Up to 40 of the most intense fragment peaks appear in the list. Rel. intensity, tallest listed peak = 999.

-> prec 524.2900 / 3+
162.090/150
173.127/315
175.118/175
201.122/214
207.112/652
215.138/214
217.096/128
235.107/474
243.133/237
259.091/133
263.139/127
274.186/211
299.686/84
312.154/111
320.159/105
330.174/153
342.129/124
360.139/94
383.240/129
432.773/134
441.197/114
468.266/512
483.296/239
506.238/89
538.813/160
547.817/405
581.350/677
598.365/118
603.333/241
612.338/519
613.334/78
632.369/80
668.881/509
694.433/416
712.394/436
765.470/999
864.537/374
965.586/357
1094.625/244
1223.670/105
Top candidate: FSLEETVAILH(+57.02)VR
ID confidence: strong, 90%
Modifications: carbamidomethylation on H11 | Monoisotopic mass: 1569.8515 Da | Error: -2.1 ppm | Explained intensity: 89% | Observed mass: 1569.848 Da | Residues the ladder does not order: none
Peak labels:
162.090/150 = unknown
173.127/315 = int. SL-CO
175.118/175 = y1
201.122/214 = int. SL
207.112/652 = a2
215.138/214 = int. LE-CO
217.096/128 = b2-H2O
235.107/474 = b2
243.133/237 = int. LE
259.091/133 = int. EE
263.139/127 = unknown
274.186/211 = y2
299.686/84 = unknown
312.154/111 = unknown
320.159/105 = unknown
330.174/153 = unknown
342.129/124 = int. EET-H2O
360.139/94 = int. EET
383.240/129 = y6^2
432.773/134 = y7^2
441.197/114 = unknown
468.266/512 = y3
483.296/239 = y8^2
506.238/89 = unknown
538.813/160 = y9-H2O^2
547.817/405 = y9^2
581.350/677 = y4
598.365/118 = unknown
603.333/241 = y10-H2O^2
612.338/519 = y10^2
613.334/78 = unknown
632.369/80 = unknown
668.881/509 = y11^2
694.433/416 = y5
712.394/436 = y12^2
765.470/999 = y6
864.537/374 = y7
965.586/357 = y8
1094.625/244 = y9
1223.670/105 = y10

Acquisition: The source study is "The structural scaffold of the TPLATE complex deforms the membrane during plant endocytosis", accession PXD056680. The specimen is from Arabidopsis thaliana. Peptides were generated by digestion with trypsin.